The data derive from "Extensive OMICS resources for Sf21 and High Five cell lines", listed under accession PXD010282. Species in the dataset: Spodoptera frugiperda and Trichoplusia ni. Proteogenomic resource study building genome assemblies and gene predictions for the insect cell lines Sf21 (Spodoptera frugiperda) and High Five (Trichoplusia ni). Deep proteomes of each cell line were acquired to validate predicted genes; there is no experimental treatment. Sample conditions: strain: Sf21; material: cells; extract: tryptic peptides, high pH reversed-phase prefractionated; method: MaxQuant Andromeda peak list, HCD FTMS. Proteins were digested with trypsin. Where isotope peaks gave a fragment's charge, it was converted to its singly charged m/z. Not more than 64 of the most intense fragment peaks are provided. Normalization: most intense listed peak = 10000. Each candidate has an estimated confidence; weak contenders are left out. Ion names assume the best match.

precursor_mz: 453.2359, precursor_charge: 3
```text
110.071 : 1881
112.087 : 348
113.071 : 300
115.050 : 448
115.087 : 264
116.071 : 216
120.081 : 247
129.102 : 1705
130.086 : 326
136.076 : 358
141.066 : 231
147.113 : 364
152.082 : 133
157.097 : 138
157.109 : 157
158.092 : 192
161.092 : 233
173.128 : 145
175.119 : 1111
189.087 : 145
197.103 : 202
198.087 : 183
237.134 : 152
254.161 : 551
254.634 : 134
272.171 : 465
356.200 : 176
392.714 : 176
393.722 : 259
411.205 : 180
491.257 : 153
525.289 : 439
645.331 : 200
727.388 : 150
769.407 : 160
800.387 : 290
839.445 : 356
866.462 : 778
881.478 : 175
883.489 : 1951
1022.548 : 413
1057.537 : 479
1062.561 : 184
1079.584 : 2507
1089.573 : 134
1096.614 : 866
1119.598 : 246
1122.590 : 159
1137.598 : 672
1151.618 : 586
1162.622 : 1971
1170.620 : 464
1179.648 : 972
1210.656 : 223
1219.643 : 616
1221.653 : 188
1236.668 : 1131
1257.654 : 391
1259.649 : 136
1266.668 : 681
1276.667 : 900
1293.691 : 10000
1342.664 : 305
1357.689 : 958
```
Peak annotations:
112.087 imm(R-17)
115.050 b2
120.081 imm(F)
157.109 y1-18
158.092 y1-17
175.119 y1
198.087 b3-64
254.161 y2-18
272.171 y2
393.722 y6^2+
525.289 y4-17
769.407 y6-17
866.462 y7-17
883.489 y7
1079.584 y9-17
1096.614 y9
1179.648 y10-64
1236.668 y11-64
1357.689 precursor
Proposed sequence: GGM[Oxidation]GRPPFNRPR
Confidence: high, 99%
Mods: oxidation on M3
Chemical formula: C57H92N22O15S
Intensity explained: 33%
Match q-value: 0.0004
Residues the ladder does not order: G4-R5, P7-R10